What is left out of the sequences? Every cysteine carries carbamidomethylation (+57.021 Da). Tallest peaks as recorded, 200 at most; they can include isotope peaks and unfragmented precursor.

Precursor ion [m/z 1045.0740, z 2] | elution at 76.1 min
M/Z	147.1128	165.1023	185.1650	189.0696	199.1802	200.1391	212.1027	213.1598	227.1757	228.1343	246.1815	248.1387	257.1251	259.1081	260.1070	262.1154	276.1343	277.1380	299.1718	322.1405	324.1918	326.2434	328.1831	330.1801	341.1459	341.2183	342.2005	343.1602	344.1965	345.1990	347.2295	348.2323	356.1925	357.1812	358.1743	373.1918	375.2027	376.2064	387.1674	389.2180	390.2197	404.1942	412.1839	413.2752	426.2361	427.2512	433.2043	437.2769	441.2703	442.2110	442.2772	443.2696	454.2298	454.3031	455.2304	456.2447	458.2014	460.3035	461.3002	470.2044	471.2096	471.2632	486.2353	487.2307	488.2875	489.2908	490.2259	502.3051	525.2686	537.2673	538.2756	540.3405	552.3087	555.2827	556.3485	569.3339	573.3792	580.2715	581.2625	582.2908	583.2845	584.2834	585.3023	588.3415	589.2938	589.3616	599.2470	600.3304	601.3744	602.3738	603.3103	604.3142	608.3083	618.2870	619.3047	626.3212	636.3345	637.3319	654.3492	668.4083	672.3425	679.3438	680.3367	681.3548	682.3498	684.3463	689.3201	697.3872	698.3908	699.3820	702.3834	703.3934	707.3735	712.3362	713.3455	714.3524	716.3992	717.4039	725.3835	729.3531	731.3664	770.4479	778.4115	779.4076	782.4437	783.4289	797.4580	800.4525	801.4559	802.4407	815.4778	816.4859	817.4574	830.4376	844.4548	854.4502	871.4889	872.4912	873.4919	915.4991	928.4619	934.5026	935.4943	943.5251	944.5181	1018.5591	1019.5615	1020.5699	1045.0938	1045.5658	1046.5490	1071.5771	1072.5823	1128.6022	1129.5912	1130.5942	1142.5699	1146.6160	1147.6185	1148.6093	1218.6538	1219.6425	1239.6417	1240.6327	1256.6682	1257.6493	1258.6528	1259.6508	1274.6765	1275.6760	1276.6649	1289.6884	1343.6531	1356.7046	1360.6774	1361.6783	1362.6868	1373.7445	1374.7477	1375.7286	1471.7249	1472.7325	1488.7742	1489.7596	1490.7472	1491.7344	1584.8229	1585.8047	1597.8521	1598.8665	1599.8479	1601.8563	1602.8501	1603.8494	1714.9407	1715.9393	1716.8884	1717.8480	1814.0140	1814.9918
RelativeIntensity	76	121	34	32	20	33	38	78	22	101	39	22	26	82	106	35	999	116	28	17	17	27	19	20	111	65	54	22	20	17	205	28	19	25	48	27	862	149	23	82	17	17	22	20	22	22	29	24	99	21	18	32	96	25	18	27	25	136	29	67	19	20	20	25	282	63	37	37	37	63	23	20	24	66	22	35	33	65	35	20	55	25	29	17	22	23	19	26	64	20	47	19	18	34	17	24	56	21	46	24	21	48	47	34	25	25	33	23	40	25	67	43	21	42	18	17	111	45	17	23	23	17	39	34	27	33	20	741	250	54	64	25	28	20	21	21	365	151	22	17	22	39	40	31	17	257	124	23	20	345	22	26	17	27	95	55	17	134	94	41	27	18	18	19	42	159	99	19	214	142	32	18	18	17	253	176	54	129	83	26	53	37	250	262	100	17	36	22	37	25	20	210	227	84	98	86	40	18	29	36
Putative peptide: FQVILDVQQFAPNEITVK
Assignment confidence: 0.99
Mods: none
Elemental formula: C97H153N23O28
Calculated monoisotopic mass: 2088.1255 Da
Mass error: +3.8 ppm
Bonds covered: 14 of 17
Protein match: SHSP domain-containing protein (PSYICH_LOCUS8704, A0A9P0GCU5)
Protein's organism: Psylliodes chrysocephalus
Observed mass: 2088.133 Da
What each peak is: 147.1128 y1, 185.1650 internal VI-CO, 199.1802 internal IL-CO, 200.1391 internal QV-CO, 212.1027 internal PN, 213.1598 internal VI, 227.1757 internal IL, 228.1343 internal QV, 246.1815 y2, 248.1387 a2, 257.1251 internal QQ, 259.1081 b2-NH3, 276.1343 b2, 277.1380 b2 13C, 326.2434 internal VIL, 341.1459 internal PNE, 341.2183 internal QVI, 342.2005 internal ILD, 343.1602 internal DVQ, 347.2295 y3, 348.2323 y3 13C, 356.1925 internal VQQ, 358.1743 b3-NH3, 375.2027 b3, 376.2064 b3 13C, 404.1942 internal QQF, 412.1839 internal APNE, 441.2703 internal VILD, 442.2772 internal VILD 13C, 454.2298 internal PNEI, 454.3031 internal QVIL, 455.2304 internal PNEI 13C, 456.2447 internal LDVQ, 471.2632 b4-NH3, 488.2875 b4, 489.2908 b4 13C, 573.3792 a5, 589.3616 y5, 601.3744 b5, 602.3738 b5 13C, 654.3492 internal PNEITV, 698.3908 b6-H2O, 716.3992 b6, 717.4039 b6 13C, 782.4437 y7-H2O, 783.4289 y7-NH3, 797.4580 b7-H2O, 800.4525 y7, 801.4559 y7 13C, 871.4889 y8, 872.4912 y8 13C, 873.4919 y8 13C2, 943.5251 b8, 1018.5591 y9, 1019.5615 y9 13C, 1020.5699 y9 13C2, 1071.5771 b9, 1072.5823 b9 13C, 1128.6022 y10-H2O, 1129.5912 y10-NH3, 1130.5942 y10-NH3 13C, 1146.6160 y10, 1147.6185 y10 13C, 1218.6538 b10, 1256.6682 y11-H2O, 1257.6493 y11-NH3, 1258.6528 y11-NH3 13C, 1259.6508 y11-NH3 13C2, 1274.6765 y11, 1275.6760 y11 13C, 1289.6884 b11, 1373.7445 y12, 1374.7477 y12 13C, 1488.7742 y13, 1584.8229 y14-NH3, 1601.8563 y14, 1602.8501 y14 13C, 1603.8494 y14 13C2, 1714.9407 y15, 1715.9393 y15 13C, 1814.0140 y16

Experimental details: The sample material stems from Psylliodes chrysocephalus. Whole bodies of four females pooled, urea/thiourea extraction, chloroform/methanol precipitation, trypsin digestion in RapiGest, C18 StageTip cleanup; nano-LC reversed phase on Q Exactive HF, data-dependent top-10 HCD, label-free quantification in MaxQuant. Sample details: material: whole body, adult females (pool of 4). The enzyme used for digestion was trypsin. Fragmentation was done with HCD.